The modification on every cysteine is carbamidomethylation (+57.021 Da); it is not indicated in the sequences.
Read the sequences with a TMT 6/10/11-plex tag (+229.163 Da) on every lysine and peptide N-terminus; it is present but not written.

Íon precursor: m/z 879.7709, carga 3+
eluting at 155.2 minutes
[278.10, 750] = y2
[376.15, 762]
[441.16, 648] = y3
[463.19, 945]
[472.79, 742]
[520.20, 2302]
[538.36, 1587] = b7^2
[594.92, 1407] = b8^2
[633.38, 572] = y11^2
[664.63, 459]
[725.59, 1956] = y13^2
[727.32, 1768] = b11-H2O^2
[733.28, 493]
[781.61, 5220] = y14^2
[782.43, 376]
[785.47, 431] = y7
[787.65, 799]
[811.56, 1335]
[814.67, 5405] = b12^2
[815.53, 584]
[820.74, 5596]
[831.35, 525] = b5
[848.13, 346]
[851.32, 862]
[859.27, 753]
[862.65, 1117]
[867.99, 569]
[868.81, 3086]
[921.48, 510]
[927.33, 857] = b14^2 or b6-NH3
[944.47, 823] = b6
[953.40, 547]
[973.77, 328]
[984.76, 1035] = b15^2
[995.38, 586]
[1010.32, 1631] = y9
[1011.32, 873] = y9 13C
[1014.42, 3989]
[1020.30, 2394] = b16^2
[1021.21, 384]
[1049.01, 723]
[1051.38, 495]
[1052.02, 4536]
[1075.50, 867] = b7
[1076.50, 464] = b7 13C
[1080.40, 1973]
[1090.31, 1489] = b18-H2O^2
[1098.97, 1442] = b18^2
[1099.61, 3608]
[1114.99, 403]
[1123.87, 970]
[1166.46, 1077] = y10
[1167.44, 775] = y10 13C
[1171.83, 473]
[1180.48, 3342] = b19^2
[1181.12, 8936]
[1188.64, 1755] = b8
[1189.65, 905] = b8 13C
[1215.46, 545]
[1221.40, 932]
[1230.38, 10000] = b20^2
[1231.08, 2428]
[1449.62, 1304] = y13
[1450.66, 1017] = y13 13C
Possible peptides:
- LENNMLMLPSVRPQDAGTYVC (confident)
Modified residues: only the fixed ones | Monoisotopic mass: 2636.2964 Da | Precursor mass error: -2.1 ppm | Intensity explained: 49% | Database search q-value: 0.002 | Organism: Homo sapiens | Observed mass: 2636.291 Da | Peptide ends: one end was not made by the enzyme

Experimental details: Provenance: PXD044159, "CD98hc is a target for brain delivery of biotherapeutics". Sample organism: Homo sapiens. Proteolytic enzyme: trypsin. The peptide ions were fragmented by CID; the mass spectrometer was Orbitrap Fusion. Fragments were measured at unit resolution, so match them within 0.5 m/z.